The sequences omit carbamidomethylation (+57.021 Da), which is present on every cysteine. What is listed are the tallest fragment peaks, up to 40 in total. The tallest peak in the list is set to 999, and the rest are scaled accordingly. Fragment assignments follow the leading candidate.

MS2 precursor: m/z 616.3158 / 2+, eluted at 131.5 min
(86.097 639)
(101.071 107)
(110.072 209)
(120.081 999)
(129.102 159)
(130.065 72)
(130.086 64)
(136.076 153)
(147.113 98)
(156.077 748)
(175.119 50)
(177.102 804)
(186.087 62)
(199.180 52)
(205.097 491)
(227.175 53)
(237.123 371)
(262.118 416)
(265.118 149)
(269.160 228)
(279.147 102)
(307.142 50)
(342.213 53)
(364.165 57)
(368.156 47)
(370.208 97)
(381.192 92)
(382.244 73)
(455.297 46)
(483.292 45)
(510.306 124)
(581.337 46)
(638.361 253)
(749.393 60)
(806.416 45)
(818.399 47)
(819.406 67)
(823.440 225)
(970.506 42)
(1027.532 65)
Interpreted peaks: 156.077 is y_1+ +H, 269.160 is y_2+ +I, 382.244 is y_3+ +L, 510.306 is y_5+ +GA, 581.337 is y_6+ +A, 638.361 is y_7+ +G, 823.440 is y_9+ +GQ, 970.506 is y_10+ +F, 1027.532 is y_11+ +G, 205.097 is b_2+ +GF, 262.118 is b_3+ +G, 749.393 is y_8-NH3+, 806.416 is y_9-NH3+, 177.102 is a_2+, 186.087 is GQ internal, 199.180 is LI-CO internal, 227.175 is LI internal, 86.097 is immonium L/I, 101.071 is immonium Q, 110.072 is immonium H, 120.081 is immonium F
Proposed peptide: GFGFGQGAGALIH - confident
Chemical formula: C57H82N16O15
Precursor mass error: +2.0 ppm
Explained intensity: 76%
Bond coverage: 9 of 12
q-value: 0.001
Order taken from the database: G1-F2, G5-Q6, G9-A10

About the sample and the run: Sampled organism(s): Taeniopygia guttata. The study characterises the germline-restricted chromosome (GRC) of the zebra finch and tests whether GRC-linked gene paralogs are translated. Testes from seven males and ovaries from two females were analysed by gel-fractionated shotgun proteomics, searching for peptides specific to GRC-linked versus autosomal paralogs. The sample: run type: fraction series; extract: RIPA buffer protein extract, SDS-PAGE in-gel tryptic digest. Digestion was done with trypsin. Instrument: Q Exactive; fragmentation: HCD.